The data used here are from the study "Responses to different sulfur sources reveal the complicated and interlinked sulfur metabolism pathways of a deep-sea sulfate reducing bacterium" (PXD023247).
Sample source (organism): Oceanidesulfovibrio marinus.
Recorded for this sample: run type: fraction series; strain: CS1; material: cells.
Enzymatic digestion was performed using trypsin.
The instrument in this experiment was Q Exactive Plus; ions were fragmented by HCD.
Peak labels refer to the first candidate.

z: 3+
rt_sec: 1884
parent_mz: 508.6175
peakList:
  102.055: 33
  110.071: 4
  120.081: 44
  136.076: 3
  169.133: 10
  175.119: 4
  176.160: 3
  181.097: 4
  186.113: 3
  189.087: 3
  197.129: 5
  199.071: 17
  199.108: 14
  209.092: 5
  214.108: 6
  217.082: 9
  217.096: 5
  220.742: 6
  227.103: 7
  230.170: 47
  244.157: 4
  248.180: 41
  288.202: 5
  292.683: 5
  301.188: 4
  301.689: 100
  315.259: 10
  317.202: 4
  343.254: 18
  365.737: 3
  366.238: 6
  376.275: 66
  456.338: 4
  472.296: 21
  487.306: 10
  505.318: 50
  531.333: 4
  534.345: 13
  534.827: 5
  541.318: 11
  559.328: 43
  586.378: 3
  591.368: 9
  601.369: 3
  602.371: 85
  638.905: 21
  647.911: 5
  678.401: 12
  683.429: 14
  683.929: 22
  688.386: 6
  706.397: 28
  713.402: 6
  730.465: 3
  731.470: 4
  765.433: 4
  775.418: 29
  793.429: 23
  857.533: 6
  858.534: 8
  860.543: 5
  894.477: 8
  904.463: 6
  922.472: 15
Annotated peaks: {"376.28": "y1 +K[+229.1629]", "505.32": "y2 +E", "602.37": "y3 +P", "301.69": "y3^2", "343.25": "b1 +[+229.1629]-I", "472.30": "b2 +E", "559.33": "b3 +S", "706.40": "b4 +F", "793.43": "b5 +S", "922.47": "b6 +E", "487.31": "y2-18", "244.16": "y2-18^2", "292.68": "y3-18^2", "713.40": "y4-18", "541.32": "b3-18", "688.39": "b4-18", "775.42": "b5-18", "904.46": "b6-18", "315.26": "a1", "531.33": "a3", "678.40": "a4", "765.43": "a5", "894.48": "a6", "189.09": "ES-28 internal", "199.07": "ES-18 internal", "199.11": "EP-28 internal", "209.09": "EP-18 internal", "217.08": "ES internal", "227.10": "EP internal", "102.06": "E immonium", "120.08": "F immonium", "230.17": "whole tag"}
Proposed sequence: [+229.1629]-IESFSEPEK[+229.1629] [99%]
Elemental formula: C63[13C]8H112N12[15N]2O22
Calculated monoisotopic mass: 1522.8285 Da
Error: +1.4 ppm
Bonds covered: 8 of 8
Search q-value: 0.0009
Measured neutral mass: 1522.831 Da